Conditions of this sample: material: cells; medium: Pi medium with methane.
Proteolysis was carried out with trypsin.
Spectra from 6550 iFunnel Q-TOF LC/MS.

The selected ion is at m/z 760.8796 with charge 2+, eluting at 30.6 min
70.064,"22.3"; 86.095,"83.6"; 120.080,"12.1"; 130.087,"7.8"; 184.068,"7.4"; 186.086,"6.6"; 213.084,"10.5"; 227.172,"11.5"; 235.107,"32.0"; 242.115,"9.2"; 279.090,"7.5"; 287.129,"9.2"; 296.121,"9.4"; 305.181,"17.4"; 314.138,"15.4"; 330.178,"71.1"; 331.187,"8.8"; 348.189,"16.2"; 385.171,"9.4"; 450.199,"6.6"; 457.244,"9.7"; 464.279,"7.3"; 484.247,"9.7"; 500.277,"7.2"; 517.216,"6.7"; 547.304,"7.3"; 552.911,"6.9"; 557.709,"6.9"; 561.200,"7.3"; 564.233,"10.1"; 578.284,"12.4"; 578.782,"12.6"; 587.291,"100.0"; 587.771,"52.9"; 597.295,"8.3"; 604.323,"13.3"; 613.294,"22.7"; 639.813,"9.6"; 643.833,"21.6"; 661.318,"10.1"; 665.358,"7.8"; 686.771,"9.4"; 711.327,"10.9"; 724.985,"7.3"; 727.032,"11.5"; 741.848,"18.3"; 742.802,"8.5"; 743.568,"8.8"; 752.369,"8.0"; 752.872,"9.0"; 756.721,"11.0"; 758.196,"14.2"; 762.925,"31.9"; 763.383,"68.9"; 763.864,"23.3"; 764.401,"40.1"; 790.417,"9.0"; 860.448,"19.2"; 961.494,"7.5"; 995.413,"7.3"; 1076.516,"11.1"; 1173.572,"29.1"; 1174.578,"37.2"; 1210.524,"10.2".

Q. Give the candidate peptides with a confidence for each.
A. FSLPDTANADAISAK (secure)

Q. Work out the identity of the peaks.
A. imm. P (70.064), imm. L/I (86.095), imm. F (120.080), y1-17 (130.087), internal AN (186.086), b2 (235.107), y3 (305.181), b3-18 (330.178), b3 (348.189), internal PDTA (385.171), y12-18^2+ (578.284), y12-17^2+ (578.782), y12^2+ (587.291), y6 (604.323), y13^2+ (643.833), b6 (661.318), parent-17^2+ (752.369), parent-17^2+ isotope (752.872), y9 (860.448), y10 (961.494), y11 (1076.516), y12 (1173.572), y12 isotope (1174.578)